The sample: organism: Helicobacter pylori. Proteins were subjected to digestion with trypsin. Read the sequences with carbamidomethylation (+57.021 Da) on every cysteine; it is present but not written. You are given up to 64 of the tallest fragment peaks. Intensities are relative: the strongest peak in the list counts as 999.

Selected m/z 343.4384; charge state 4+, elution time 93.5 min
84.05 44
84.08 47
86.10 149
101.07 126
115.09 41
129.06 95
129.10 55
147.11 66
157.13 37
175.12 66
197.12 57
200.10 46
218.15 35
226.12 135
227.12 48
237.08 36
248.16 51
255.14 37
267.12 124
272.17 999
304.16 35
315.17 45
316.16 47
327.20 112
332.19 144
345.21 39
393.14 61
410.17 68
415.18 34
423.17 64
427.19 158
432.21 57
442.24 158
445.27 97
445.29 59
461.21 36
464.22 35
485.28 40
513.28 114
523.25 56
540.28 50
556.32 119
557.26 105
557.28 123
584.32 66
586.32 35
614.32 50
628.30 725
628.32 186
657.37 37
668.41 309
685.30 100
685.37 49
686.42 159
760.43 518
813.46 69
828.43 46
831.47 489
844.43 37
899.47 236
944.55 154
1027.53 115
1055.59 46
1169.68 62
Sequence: NSPQLASRPTATK
Confidence: 0.99
Could also be: n/a
Mods: none | Chemical formula: C57H99N19O20 | Calculated mass: 1369.7314 Da | Precursor mass error: -5.0 ppm | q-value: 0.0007 | Observed mass: 1369.724 Da | Residues the ladder does not order: N1-S2, P3-Q4, S7-A11
Assignments: 147.11 y1 +K, 248.16 y2 +T, 760.43 y7, 831.47 y8 +A, 944.55 y9 +L, 1169.68 y11 +PQ, 427.19 b4, 540.28 b5 +L, 129.10 y1-H2O, 813.46 y8-H2O, 1055.59 y10-NH3, 410.17 b4-NH3, 523.25 b5-NH3, 442.24 internal SRPT